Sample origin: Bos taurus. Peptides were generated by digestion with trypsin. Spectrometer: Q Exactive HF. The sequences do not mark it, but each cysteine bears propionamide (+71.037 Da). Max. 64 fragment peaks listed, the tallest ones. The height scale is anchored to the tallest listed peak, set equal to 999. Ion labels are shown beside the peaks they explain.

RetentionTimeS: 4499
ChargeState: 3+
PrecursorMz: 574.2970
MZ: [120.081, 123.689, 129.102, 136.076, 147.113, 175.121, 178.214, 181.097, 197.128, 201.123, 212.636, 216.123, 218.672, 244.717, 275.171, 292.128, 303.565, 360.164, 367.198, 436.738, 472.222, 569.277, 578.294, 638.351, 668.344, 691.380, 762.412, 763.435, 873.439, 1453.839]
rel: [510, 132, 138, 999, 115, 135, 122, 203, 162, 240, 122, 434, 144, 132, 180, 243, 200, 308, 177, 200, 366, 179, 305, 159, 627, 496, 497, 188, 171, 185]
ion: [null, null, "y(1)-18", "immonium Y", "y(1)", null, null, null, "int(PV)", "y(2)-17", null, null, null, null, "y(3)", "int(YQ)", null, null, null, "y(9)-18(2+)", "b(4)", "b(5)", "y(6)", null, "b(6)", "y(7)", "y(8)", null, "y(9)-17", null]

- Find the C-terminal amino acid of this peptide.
  The residue is lysine (K).

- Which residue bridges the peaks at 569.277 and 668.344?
  Spacing 99.067 -> valine (V), residue mass 99.068.

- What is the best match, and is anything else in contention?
  PSCLPVYQALMTAGAK
Assignment confidence: firm

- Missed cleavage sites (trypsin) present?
  There are none.

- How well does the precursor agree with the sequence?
  The calculated m/z equals 574.2969; accordingly, the error equals +0.2 ppm.

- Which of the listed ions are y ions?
  y1, y3, y6, y7 and y8.